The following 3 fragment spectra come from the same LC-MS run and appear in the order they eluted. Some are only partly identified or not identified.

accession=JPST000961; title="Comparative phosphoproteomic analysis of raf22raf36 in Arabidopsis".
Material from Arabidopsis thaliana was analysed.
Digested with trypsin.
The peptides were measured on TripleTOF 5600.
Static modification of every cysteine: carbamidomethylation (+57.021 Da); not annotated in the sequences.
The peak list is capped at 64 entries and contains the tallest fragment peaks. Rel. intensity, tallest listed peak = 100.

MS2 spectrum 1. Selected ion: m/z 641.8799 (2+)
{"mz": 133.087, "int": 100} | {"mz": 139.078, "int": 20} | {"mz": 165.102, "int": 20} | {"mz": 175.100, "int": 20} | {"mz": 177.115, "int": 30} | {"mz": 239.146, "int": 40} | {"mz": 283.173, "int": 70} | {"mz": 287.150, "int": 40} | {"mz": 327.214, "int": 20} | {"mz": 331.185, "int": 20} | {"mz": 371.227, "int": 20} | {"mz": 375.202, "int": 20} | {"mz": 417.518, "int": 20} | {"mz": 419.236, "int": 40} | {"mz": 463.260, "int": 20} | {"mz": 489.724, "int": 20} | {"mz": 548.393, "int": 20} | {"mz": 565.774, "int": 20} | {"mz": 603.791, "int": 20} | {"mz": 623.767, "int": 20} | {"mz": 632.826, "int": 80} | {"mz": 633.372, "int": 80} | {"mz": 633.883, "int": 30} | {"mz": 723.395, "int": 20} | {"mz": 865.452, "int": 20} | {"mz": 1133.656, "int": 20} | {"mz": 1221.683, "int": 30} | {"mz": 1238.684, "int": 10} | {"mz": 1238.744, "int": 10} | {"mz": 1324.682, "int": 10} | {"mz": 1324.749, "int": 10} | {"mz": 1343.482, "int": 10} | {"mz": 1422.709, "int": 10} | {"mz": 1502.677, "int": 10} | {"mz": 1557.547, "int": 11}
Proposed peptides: unassigned

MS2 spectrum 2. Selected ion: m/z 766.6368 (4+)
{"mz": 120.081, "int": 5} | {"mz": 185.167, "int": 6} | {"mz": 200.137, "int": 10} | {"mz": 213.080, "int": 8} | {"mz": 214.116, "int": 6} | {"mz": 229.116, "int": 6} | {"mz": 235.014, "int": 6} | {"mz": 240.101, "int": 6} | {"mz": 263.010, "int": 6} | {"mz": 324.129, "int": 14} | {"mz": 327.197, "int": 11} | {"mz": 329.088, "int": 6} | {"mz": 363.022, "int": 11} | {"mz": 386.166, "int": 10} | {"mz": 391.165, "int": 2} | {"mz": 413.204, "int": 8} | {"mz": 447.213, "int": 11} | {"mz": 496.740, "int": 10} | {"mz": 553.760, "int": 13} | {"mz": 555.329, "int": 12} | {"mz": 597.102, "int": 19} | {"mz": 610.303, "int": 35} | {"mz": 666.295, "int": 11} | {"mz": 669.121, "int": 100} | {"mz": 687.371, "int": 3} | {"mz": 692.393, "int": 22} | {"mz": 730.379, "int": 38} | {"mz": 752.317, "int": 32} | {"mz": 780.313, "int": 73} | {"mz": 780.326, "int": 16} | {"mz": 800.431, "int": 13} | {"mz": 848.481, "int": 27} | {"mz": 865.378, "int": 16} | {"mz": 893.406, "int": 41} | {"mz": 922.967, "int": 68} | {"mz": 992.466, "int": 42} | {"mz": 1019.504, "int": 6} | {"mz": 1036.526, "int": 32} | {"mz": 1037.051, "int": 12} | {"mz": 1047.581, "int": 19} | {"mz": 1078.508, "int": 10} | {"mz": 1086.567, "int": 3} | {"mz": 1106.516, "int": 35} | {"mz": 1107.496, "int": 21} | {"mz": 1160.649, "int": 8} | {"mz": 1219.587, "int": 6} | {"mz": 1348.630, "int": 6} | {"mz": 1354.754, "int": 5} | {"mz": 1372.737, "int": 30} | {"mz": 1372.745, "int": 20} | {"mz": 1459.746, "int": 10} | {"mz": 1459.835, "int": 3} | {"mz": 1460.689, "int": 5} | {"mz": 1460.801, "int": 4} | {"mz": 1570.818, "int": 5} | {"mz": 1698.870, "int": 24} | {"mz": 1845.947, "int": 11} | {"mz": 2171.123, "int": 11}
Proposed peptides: not identified

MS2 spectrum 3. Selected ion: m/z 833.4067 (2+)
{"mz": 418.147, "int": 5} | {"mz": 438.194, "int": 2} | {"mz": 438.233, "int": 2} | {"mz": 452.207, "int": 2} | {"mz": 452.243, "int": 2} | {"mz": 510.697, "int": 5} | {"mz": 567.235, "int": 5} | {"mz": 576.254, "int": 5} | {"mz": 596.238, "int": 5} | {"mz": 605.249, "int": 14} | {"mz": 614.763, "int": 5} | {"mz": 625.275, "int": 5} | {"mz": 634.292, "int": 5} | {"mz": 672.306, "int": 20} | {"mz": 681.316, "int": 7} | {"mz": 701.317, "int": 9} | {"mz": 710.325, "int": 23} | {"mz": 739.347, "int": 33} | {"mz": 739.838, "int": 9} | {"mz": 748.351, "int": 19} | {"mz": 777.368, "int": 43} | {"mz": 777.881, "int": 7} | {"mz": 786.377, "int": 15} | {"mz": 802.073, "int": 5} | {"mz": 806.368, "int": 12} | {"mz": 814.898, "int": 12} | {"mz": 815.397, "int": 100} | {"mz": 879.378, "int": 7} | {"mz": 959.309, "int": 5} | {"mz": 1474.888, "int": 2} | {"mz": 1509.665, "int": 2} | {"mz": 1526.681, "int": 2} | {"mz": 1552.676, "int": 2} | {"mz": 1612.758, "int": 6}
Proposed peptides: unknown